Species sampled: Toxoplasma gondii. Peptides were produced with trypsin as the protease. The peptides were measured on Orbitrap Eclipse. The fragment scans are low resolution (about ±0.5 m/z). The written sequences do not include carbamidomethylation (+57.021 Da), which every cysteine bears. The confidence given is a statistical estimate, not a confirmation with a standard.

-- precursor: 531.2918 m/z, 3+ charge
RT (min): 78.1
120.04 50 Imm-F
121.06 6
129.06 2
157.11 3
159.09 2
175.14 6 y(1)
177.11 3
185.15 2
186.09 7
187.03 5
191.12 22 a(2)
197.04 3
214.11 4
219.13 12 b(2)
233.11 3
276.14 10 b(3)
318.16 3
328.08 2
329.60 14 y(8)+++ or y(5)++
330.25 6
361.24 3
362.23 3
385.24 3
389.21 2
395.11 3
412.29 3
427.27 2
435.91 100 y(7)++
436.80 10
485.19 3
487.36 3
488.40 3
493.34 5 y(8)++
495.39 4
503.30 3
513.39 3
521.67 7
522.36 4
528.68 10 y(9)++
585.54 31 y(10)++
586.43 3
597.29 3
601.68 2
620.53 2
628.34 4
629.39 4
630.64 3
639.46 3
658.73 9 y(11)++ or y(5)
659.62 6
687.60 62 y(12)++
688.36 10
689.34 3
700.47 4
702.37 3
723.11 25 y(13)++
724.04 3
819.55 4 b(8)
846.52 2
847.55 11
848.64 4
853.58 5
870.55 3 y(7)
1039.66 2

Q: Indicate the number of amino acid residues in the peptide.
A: Its length is 14 residues.

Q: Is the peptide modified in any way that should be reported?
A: Nope.

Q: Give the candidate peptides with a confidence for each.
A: FAGFLADPDILTRR [confident, 99%]

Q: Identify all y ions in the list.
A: y1, y7, y8, y9, y10, y12 and y13.

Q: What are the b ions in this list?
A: b2, b3 and b8.

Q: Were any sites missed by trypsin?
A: The chain stayed uncut after R13, which makes 1.